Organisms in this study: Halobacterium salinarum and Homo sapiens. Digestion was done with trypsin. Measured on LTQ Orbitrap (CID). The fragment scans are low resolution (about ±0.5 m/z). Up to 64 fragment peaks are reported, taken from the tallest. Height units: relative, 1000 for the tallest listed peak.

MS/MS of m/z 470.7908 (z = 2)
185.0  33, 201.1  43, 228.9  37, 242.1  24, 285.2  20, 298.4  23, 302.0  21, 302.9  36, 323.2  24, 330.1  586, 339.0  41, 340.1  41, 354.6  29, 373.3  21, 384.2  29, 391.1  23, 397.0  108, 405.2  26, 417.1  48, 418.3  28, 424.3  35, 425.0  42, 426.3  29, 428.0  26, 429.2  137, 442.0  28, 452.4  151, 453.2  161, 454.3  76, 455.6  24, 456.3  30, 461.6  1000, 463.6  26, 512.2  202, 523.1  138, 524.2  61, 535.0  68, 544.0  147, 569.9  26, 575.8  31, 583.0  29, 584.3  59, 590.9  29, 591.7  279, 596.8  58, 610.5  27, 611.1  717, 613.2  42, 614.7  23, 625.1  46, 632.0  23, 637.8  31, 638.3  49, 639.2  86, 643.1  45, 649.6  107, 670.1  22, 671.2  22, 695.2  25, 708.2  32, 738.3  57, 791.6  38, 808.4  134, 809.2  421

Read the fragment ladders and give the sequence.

The precursor ion at m/z 470.7908 carries charge 2+, so its neutral mass is 939.567 Da.

Here is the y series, read from the C-terminus and starting from water plus a proton (19.018):
y? 330.1: +311.1 = a gap that this step does not resolve
y? 429.2: +99.1 = V
y? 544.0: +114.8 = D
y? 643.1: +99.1 = V
Delta (MH+ - last y): 297.5 = a gap that this step does not resolve

b series | from N-terminus | start H+ (1.007):
b2 185.0: +184.0 = a gap, perhaps A + L/I, or P + S
b4 397.0: +212.0 = a gap, perhaps D + P, or L/I + V
b5 512.2: +115.2 = D
b6 611.1: +98.9 = V
b7 708.2: +97.1 = P
b8 809.2: +101.0 = T
From the last b ion to the whole peptide (MH+, less water): 113.4 = L/I

The complement of y 643.1 lies 113.5 from b 185.0: L/I

Together the steps give {184.0}LVDVPTL, with each open stretch written as its mass. Each L may be isoleucine.

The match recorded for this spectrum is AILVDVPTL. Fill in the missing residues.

AI weighs 184.121, for the gap of 184.0.
Whole peptide: calculated 939.564 Da, measured 939.567.

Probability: 0.99
Fragment ions: 185.0 (b2), 330.1 (y3), 397.0 (b4), 429.2 (y4), 461.6 (p-H2O²⁺), 512.2 (b5), 544.0 (y5), 611.1 (b6), 625.1 (y6-H2O), 643.1 (y6), 708.2 (b7), 738.3 (y7-H2O), 809.2 (b8)